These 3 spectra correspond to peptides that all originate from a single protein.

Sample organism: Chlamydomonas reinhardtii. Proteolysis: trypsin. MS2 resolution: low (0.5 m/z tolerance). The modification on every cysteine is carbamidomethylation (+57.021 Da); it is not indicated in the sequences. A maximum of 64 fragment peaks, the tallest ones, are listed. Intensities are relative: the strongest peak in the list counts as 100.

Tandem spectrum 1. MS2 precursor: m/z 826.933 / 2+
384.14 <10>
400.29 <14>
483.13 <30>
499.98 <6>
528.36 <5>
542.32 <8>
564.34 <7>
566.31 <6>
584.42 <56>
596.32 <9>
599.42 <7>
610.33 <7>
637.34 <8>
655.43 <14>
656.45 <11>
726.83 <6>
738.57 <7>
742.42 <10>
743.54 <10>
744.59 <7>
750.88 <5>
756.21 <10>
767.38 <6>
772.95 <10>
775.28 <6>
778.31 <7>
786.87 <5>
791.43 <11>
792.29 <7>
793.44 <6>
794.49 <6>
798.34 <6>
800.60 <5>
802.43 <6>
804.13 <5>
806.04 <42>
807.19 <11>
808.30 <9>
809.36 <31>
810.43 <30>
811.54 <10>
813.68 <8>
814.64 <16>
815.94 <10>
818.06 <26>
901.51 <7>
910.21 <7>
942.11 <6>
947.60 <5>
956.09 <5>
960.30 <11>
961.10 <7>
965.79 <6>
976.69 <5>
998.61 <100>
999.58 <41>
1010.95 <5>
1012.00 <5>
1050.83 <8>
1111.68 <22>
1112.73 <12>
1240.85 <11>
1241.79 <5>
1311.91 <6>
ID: AAGAAAELPGTSGAKPAGR - near certain
Matched peaks: 998.61 = y11; 999.58 = y11 M+1; 809.36 = b10; 818.06 = p-H2O^2+; 1111.68 = y12; 655.43 = b8; 400.29 = y4; 1112.73 = y12 M+1; 791.43 = b10-H2O; 656.45 = y7; 1240.85 = y13; 756.21 = y17^2+; 637.34 = b8-H2O; 542.32 = b7; 599.42 = y6; 901.51 = y10; 792.29 = b10-H2O M+1; 1311.91 = y14; 499.98 = y11^2+; 528.36 = y5; 1241.79 = y13 M+1

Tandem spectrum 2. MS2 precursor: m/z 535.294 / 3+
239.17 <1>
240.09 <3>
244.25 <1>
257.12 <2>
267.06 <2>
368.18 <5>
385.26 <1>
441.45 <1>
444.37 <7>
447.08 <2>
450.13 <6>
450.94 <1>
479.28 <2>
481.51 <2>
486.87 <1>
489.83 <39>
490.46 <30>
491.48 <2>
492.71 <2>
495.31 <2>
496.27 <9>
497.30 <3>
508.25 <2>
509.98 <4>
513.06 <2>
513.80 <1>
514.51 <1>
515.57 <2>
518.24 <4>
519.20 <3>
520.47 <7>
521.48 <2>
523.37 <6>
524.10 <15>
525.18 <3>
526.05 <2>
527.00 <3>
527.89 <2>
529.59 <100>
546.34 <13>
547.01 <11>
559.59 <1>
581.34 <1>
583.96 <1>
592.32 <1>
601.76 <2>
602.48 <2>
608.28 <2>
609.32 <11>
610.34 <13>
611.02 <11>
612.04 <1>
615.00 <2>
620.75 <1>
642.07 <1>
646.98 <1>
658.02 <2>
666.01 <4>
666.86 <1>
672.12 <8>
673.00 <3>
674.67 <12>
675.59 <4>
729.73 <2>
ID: QQQQLPQQRPQPK - very likely
Matched peaks: 529.59 = p-H2O^3+; 489.83 = y8^2+; 490.46 = b8^2+; 546.34 = y9^2+; 610.34 = y10^2+; 674.67 = y11^2+; 609.32 = b5-NH3; 496.27 = b4-NH3; 672.12 = b11-H2O^2+; 497.30 = b4-NH3 M+1; 240.09 = b2-NH3; 495.31 = b4-H2O; 257.12 = b2

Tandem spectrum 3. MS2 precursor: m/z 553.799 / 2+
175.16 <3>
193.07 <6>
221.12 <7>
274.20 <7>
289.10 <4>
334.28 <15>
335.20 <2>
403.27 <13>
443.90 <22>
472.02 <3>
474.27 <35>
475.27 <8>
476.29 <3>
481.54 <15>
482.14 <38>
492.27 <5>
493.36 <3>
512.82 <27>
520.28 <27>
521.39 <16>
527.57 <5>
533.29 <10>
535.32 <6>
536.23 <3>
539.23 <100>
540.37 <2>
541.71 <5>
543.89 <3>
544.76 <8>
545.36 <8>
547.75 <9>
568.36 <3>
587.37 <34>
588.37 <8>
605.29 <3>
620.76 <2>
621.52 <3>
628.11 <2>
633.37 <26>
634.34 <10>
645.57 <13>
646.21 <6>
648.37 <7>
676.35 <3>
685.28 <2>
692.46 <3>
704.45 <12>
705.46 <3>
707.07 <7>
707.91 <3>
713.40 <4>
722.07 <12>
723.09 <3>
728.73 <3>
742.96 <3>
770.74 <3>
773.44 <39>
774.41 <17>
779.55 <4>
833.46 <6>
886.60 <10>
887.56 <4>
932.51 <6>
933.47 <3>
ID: GYLWIAEVR - near certain
Matched peaks: 773.44 = y6; 474.27 = y4; 587.37 = y5; 520.28 = b4; 633.37 = b5; 443.90 = y7^2+; 774.41 = y6 M+1; 334.28 = b3; 403.27 = y3; 704.45 = b6; 886.60 = y7; 634.34 = b5 M+1; 588.37 = y5 M+1; 475.27 = y4 M+1; 274.20 = y2; 221.12 = b2; 932.51 = b8; 193.07 = a2; 833.46 = b7; 492.27 = a4; 887.56 = y7 M+1; 705.46 = b6 M+1; 933.47 = b8 M+1; 175.16 = y1

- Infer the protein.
  Uncharacterized protein (CHLRE_07g323450v5, A0A2K3DJ67).

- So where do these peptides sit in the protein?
  AAGAAAELPGTSGAKPAGR (101-119), QQQQLPQQRPQPK (511-523), GYLWIAEVR (858-866).

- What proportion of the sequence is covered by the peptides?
  41 of 972 amino acid residues (4%).